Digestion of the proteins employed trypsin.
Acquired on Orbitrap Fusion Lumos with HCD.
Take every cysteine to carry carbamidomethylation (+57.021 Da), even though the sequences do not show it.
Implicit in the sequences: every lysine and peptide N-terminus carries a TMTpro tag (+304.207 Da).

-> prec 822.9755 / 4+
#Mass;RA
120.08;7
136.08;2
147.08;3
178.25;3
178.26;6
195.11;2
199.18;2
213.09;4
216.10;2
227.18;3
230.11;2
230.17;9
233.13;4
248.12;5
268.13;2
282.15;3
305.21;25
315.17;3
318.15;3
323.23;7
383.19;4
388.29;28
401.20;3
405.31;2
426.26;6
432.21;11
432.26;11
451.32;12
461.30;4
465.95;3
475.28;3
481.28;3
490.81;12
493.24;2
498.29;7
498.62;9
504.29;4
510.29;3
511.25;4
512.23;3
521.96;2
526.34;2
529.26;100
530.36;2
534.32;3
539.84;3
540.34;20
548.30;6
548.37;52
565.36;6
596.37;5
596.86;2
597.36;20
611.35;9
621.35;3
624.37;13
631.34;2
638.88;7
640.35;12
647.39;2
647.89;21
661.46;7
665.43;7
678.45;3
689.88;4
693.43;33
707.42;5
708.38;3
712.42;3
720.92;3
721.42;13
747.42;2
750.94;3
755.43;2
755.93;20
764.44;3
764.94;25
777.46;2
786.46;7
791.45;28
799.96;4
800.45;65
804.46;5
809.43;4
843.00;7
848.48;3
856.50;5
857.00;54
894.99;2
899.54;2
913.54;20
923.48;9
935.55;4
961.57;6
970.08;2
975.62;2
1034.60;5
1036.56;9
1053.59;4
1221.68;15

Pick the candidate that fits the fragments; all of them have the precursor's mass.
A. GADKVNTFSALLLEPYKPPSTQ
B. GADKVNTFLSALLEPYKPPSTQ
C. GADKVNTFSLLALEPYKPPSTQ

GADKVNTFSALLLEPYKPPSTQ, choice A.

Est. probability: 0.99
Annotated peaks:
  120.08 Imm-F
  136.08 Imm-Y
  147.08 y1
  195.11 internal PP
  199.18 internal LL-CO
  216.10 internal NT
  227.18 internal LL
  230.11 y2-H2O
  248.12 y2
  282.15 internal PPS
  305.21 whole tag
  315.17 internal VNT
  383.19 internal PPST
  432.21 y4
  481.28 y6^2+
  490.81 b4^2+
  511.25 y5-H2O
  512.23 y5-NH3
  529.26 y5
  530.36 internal KP
  540.34 b5^2+
  548.30 b3
  596.37 internal YK
  597.36 b6^2+
  611.35 y8^2+
  638.88 b7-H2O^2+
  647.89 b7^2+
  693.43 internal PYK
  712.42 b8-H2O^2+
  721.42 b8^2+
  755.93 b9-H2O^2+
  764.94 b9^2+
  791.45 b10-H2O^2+
  800.45 b10^2+
  848.48 b11-NH3^2+
  857.00 b11^2+
  913.54 b12^2+
  961.57 y6
  970.08 b13^2+
  1034.60 b14^2+
  1221.68 y8